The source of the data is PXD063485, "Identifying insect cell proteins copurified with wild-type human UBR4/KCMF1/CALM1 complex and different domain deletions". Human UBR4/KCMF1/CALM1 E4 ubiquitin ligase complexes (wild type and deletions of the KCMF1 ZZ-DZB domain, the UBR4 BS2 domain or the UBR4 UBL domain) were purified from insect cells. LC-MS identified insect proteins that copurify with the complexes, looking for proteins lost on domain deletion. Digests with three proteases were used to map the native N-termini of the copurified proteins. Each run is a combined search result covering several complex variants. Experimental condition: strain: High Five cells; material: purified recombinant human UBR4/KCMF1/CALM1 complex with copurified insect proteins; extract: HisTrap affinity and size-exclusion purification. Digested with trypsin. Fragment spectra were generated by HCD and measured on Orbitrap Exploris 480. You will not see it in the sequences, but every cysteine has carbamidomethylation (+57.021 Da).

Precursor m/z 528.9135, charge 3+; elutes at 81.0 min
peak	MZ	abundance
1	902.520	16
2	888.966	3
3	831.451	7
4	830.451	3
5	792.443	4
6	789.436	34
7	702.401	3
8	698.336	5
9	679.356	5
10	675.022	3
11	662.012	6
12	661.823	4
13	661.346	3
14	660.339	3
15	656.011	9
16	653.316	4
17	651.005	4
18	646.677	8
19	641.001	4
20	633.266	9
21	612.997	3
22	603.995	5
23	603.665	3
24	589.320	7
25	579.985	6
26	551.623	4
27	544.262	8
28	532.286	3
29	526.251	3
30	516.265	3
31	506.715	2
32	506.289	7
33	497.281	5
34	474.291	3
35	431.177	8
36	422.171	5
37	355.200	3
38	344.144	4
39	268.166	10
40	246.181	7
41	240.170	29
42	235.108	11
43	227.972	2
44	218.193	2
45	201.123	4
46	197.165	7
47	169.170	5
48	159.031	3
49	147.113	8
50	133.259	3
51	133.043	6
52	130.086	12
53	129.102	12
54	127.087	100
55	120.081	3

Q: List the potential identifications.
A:
1. DFIRFICPNCDK, probability 99%

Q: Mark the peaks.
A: 120.08: immonium F, 129.10: y1-18, 130.09: y1-17, 133.04: immonium C(cam), 147.11: y1, 235.11: a2, 422.17: y3, 516.27: b8-18^2, 532.29: b4, 633.27: y5, 661.35: b5-18, 661.82: y10^2, 679.36: b5, 792.44: b6

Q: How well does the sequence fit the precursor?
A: The mass error is -2.4 ppm, as the calculated m/z is 528.9148.